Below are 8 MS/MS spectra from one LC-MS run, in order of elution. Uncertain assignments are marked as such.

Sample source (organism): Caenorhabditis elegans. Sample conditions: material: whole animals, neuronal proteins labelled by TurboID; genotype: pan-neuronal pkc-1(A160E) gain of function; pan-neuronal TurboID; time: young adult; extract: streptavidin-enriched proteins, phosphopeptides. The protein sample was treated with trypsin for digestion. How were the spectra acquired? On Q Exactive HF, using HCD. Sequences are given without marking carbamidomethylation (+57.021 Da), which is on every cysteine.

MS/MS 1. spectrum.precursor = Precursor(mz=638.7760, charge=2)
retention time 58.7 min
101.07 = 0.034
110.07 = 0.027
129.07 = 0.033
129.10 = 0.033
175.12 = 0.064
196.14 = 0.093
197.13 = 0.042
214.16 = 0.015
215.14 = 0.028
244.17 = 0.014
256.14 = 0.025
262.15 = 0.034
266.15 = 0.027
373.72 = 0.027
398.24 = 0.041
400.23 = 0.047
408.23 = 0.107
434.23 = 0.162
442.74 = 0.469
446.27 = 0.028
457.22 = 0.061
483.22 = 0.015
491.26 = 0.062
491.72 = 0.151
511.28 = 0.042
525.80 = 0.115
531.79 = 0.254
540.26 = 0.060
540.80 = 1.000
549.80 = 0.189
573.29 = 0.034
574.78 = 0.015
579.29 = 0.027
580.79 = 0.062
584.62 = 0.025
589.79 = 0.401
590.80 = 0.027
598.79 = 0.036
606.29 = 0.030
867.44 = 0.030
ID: VPS(ph)S(ph)RGSAISR
Chance of being right: 0.85
Alternatives: VPS(ph)SRGS(ph)AISR (confidence 0.10)
Calculated monoisotopic mass: 1275.5374 Da
Intensity explained: 25%
Bond coverage: 6 of 10
Fragment assignments (first sequence):
175.12	y1
262.15	y2
446.27	y4
373.72	y7^2+
457.22	y8^2+
197.13	b2
408.23	y8-H3PO4^2+
491.72	y9-H3PO4^2+
540.26	y10-H3PO4^2+
266.15	b3-H3PO4
589.79	parent-H3PO4^2+

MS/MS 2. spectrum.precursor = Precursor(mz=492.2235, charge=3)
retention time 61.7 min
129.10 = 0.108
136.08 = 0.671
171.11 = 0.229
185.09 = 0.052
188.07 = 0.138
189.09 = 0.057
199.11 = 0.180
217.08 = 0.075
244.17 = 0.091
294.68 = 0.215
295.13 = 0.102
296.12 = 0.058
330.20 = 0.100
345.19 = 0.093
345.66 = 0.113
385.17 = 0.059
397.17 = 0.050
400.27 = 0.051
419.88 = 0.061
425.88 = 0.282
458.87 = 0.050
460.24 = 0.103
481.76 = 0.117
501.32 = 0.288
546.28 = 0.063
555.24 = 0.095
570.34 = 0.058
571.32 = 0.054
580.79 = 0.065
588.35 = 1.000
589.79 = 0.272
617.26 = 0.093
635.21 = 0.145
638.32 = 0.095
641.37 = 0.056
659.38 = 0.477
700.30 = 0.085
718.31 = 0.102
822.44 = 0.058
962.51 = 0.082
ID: TPSEAS(ph)YASTRPK
Chance of being right: 0.98
Alternatives: nothing close
Calculated monoisotopic mass: 1473.6501 Da
Intensity explained: 81%
Bond coverage: 7 of 12
Fragment assignments:
244.17	y2
400.27	y3
501.32	y4
588.35	y5
294.68	y5^2+
659.38	y6
330.20	y6^2+
822.44	y7
199.11	b2
129.10	y1-H2O
570.34	y5-H2O
571.32	y5-NH3
641.37	y6-H2O
962.51	y9-H3PO4
481.76	y9-H3PO4^2+
546.28	y10-H3PO4^2+
589.79	y11-H3PO4^2+
638.32	y12-H3PO4^2+
397.17	b4-H2O
555.24	b6-H3PO4
635.21	b6-H2O
718.31	b7-H3PO4
171.11	a2
185.09	internal PS
189.09	internal ST
217.08	internal SE
345.19	internal STR
385.17	internal PSEA
136.08	immonium Y

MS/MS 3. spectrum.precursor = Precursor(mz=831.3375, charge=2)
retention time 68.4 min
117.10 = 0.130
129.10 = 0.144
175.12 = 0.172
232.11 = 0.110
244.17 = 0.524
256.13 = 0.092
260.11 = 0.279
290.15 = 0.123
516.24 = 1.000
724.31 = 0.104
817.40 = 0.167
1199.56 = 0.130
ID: VCSTS(ph)TETSIPEDR
Chance of being right: 0.30
Alternatives: VCS(ph)TSTETSIPEDR (confidence 0.25); VCST(ph)STETSIPEDR (confidence 0.20); VCSTST(ph)ETSIPEDR (confidence 0.10)
Fragment assignments (first sequence):
175.12	y1
290.15	y2
516.24	y4
817.40	y7
260.11	b2
232.11	a2

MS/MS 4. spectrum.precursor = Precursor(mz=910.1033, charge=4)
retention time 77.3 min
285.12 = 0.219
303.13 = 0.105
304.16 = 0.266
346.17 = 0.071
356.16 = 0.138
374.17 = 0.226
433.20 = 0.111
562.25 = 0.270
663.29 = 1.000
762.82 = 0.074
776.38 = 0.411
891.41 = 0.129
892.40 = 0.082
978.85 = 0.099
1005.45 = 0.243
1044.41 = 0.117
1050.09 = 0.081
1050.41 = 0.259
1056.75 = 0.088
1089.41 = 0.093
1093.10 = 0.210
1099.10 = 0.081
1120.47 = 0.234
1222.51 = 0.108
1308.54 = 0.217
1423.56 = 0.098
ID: SSAGAGGGGGCVADRGEHDS(ph)SFDDSTDNDLTEEER
Chance of being right: 0.40
Alternatives: SSAGAGGGGGCVADRGEHDSS(ph)FDDSTDNDLTEEER (confidence 0.40); another sequence or form (confidence 0.20)
Fragment assignments (first sequence):
304.16	y2
433.20	y3
562.25	y4
663.29	y5
776.38	y6
891.41	y7
1005.45	y8
1120.47	y9
1308.54	y11
1423.56	y12
303.13	b4
374.17	b5
285.12	b4-H2O
356.16	b5-H2O
346.17	a5

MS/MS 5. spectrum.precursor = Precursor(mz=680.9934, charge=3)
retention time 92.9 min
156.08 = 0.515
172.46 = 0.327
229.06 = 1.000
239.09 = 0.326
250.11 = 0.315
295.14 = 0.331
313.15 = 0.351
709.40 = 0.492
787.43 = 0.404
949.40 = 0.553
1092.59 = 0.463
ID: KLSM(ox)MY(ph)VPSQAPNITKH
Chance of being right: 0.35
Alternatives: KLS(ph)MM(ox)YVPSQAPNITKH (confidence 0.15); KLS(ph)M(ox)MYVPSQAPNITKH (confidence 0.10); another sequence or form (confidence 0.40)
Fragment assignments (first sequence):
156.08	y1
709.40	y6
1092.59	y10
949.40	b7
295.14	b5-H2O^2+
313.15	internal PSQ

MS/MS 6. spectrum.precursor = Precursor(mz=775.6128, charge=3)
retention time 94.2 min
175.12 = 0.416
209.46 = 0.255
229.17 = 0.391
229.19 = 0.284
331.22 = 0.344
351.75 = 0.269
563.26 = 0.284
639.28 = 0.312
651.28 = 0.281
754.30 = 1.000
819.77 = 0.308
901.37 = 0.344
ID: RYGGEYGDS(ph)DDEFDDSFDR
Chance of being right: 0.75
Alternatives: RYGGEY(ph)GDSDDEFDDSFDR (confidence 0.15)
Fragment assignments (first sequence):
175.12	y1
639.28	y5
754.30	y6
901.37	y7
563.26	b5

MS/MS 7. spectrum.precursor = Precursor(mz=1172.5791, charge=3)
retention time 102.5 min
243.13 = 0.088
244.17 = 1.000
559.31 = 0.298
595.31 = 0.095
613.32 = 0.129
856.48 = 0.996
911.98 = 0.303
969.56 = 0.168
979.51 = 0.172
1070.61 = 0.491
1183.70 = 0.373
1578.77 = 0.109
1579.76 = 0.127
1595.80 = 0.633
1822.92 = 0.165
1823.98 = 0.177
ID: IEEKPEGPVTSQTAGAPSGSS(ph)NQLTLPTVESVPK
Chance of being right: 0.35
Alternatives: IEEKPEGPVTSQTAGAPSGS(ph)SNQLTLPTVESVPK (confidence 0.35); IEEKPEGPVTSQTAGAPS(ph)GSSNQLTLPTVESVPK (confidence 0.25)
Fragment assignments (first sequence):
244.17	y2
559.31	y5
856.48	y8
969.56	y9
1070.61	y10
1183.70	y11
243.13	b2
979.51	b9
1595.80	b16
911.98	y18-H3PO4^2+
1578.77	b16-NH3
613.32	internal PTVESV
1579.76	b16-NH3 isotope

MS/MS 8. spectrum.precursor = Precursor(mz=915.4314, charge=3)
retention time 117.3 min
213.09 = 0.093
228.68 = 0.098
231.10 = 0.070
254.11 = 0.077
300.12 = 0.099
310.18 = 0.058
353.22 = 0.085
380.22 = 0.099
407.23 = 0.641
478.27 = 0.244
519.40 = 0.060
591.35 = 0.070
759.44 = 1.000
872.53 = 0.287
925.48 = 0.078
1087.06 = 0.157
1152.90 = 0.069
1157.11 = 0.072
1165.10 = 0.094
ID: ETSSS(ph)PVQSNRDEEFVLPAIAPYK
Chance of being right: 0.65
Alternatives: ETS(ph)SSPVQSNRDEEFVLPAIAPYK (confidence 0.10); ETSS(ph)SPVQSNRDEEFVLPAIAPYK (confidence 0.10); another sequence or form (confidence 0.15)
Fragment assignments (first sequence):
310.18	y2
407.23	y3
478.27	y4
591.35	y5
759.44	y7
380.22	y7^2+
872.53	y8
231.10	b2
1165.10	y21-H3PO4^2+
213.09	b2-H2O
300.12	b3-H2O
353.22	internal PAIA